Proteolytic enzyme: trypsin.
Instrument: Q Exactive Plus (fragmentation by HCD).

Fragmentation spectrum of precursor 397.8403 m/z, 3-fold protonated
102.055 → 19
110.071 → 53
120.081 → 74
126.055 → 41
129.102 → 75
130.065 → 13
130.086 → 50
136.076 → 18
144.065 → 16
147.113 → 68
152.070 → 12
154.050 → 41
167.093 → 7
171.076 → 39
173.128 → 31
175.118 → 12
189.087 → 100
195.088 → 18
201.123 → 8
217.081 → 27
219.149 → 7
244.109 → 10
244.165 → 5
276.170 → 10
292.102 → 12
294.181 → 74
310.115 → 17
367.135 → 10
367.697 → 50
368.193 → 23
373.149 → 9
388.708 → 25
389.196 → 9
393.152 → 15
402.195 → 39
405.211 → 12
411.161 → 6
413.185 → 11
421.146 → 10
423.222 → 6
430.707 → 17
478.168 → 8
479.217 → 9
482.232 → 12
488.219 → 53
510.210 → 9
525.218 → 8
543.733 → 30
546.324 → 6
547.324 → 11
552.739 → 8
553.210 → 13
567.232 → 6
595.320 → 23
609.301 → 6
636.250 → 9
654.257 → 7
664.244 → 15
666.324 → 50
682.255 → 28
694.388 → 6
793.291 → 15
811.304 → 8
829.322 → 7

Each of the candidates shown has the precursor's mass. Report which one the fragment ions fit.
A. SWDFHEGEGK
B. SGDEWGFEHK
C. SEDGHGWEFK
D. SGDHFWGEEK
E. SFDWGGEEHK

Option C. Matched fragment ions of the b and y series: 4 for A, 3 for B, 10 for C, 2 for D and 2 for E.

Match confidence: secure, 99%
Ion assignments:
imm E: 102.06
imm H: 110.07
imm F: 120.08
y1-H2O: 129.10
y1-NH3: 130.09
y1: 147.11
internal GH-CO: 167.09
a2: 189.09
internal GH: 195.09
b2: 217.08
internal GW: 244.11
y2-H2O: 276.17
y2: 294.18
internal DGH: 310.12
internal DGHG: 367.14
internal GWE: 373.15
y6++: 402.20
y3-H2O: 405.21
y3: 423.22
y7++: 430.71
y8-H2O++: 479.22
y8++: 488.22
internal HGWE: 510.21
y9-H2O++: 543.73
y9++: 552.74
y4: 609.30
y5: 666.32